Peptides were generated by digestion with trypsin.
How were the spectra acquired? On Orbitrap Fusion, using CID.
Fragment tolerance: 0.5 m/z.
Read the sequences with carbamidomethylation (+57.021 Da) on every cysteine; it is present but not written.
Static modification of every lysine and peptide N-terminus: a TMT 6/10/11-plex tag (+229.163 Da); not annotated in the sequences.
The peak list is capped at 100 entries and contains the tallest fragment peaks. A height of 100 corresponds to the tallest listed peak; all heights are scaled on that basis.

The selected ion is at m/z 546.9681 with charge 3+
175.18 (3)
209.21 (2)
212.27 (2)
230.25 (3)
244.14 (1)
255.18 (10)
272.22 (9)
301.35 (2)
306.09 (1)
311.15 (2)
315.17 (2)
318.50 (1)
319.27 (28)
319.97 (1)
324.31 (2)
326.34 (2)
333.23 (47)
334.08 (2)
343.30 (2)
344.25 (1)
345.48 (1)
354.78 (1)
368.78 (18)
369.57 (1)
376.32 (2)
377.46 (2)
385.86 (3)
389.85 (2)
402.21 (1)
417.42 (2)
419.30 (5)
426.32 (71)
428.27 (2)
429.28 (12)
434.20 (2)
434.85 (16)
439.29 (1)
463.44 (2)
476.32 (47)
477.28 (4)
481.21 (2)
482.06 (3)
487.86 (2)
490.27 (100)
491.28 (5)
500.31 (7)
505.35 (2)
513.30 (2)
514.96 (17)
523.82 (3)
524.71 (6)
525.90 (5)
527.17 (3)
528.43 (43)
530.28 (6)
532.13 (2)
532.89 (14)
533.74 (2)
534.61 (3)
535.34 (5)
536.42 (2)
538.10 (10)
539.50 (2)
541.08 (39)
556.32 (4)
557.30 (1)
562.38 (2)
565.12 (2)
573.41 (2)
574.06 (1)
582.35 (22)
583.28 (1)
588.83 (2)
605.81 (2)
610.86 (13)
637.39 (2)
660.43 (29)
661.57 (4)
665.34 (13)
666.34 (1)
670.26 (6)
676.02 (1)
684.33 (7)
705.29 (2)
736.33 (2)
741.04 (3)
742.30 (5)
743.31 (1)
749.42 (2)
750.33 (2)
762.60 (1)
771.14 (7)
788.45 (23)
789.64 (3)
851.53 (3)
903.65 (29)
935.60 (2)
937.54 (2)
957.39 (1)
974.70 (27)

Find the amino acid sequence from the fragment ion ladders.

Neutral mass 1637.882 Da (precursor m/z 546.9681, 3+).

y ladder as read from the C-terminus, with water plus a proton (19.018) as the base:
y1 175.18: +156.16 = R
y2 272.22: +97.04 = P
y3 419.30: +147.08 = F
y4 476.32: +57.02 = G
y6 660.43: +184.11 = a gap (could be A + L/I, or P + S, in either order)
y7 788.45: +128.02 = Q
y8 903.65: +115.20 = D
y9 974.70: +71.05 = A
Remaining mass between the last y ion and MH+: 664.19 = a stretch of undetermined residues

Take a proton (1.007) as the start and read the b series from the N-terminus:
b1 301.35: +300.34 = A with the terminal +229.16
b2 429.28: +127.93 = Q
b3 528.43: +99.15 = V
b4 665.34: +136.91 = H
b ion 851.53: +186.19 = a gap (could be W, or A + D, or E + G, or S + V, in either order)

So far the sequence reads AQVHADQ(184.11 Da)GFPR, with masses in place of the unread parts.

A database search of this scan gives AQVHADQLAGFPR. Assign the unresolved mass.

184.11 Da is LA, whose residues add up to 184.121.
The peptide's calculated mass is 1637.884 Da.

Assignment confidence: 99%
Peak assignments:
ion	m/z
b7²⁺	490.27
b6²⁺	426.32
b4²⁺	333.23
y4	476.32
b3	528.43
precursor-H2O³⁺	541.08
y8	903.65
y6	660.43
y9	974.70
y7	788.45
b9²⁺	582.35
b5²⁺	368.78
b10²⁺	610.86
b4	665.34
b2	429.28
b8-H2O²⁺	538.10
y2-NH3	255.18
y2	272.22
a3	500.31
y5-NH3	530.28
y3	419.30
y6 M+1	661.57
y4 M+1	477.28
y10²⁺	556.32
b6	851.53
y1	175.18
y7 M+1	789.64
b1	301.35
y9²⁺	487.86
b4 M+1	666.34